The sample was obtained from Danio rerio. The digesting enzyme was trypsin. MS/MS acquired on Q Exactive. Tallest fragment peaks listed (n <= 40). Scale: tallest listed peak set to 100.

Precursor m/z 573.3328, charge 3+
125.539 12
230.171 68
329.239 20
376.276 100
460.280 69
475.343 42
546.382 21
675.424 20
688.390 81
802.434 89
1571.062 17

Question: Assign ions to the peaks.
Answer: {"376.276": "y1", "802.434": "b5", "688.390": "b4", "460.280": "b2", "230.171": "tag ion", "475.343": "y2", "546.382": "y3", "329.239": "b1", "675.424": "y4"}

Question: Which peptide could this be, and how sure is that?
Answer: [TMT6plex]-VMIDNLQEAVK[TMT6plex]
Conf.: very strong, 99%
Other candidates: none in contention

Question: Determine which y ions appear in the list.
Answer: y1, y2, y3 and y4.

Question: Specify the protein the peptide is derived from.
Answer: Carboxypeptidase B (cpb1, F1QJN9), residues 90 to 100.

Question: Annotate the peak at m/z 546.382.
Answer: That's y3 at m/z 546.382, in other words the last 3 residues (AVK), charge 1+.

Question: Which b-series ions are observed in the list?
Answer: b1, b2, b4 and b5.